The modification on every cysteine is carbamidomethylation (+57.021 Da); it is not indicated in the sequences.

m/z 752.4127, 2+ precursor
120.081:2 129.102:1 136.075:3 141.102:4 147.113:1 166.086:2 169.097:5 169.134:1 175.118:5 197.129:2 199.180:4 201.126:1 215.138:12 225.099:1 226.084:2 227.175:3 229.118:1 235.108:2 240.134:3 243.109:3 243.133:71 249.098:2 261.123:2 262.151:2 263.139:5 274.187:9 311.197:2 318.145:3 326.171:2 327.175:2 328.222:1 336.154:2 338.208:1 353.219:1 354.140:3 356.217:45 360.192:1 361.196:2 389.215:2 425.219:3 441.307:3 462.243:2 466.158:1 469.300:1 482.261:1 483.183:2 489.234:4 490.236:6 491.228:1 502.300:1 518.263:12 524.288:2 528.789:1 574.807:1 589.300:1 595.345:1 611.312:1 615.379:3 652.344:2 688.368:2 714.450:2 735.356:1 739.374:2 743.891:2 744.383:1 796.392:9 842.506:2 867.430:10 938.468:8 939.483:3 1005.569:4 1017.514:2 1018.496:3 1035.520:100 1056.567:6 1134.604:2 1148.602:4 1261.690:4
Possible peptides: {"IELLPAAGSQVYSR": "65%", "LELLPAAGSQVYSR": "30%"}
Annotation (best match): 136.075 (imm. Y), 141.102 (int. PA-CO), 169.097 (int. PA), 175.118 (y(1)), 199.180 (int. LL-CO), 215.138 (a(2)), 227.175 (int. LL), 240.134 (int. PAA), 243.133 (b(2)), 262.151 (y(2)), 263.139 (int. VY), 328.222 (a(3)), 338.208 (b(3)-H2O), 353.219 (int. LPAA), 356.217 (b(3)), 425.219 (y(3)), 441.307 (a(4)), 469.300 (b(4)), 518.263 (y(10)++), 524.288 (y(4)), 574.807 (y(11)++), 652.344 (y(5)), 739.374 (y(6)), 743.891 (precursor-NH3++), 796.392 (y(7)), 867.430 (y(8)), 938.468 (y(9)), 1017.514 (y(10)-H2O), 1018.496 (y(10)-NH3), 1035.520 (y(10)), 1148.602 (y(11)), 1261.690 (y(12))

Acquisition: The proteins were cleaved with trypsin. MS2 spectra: HCD, acquired on Q Exactive.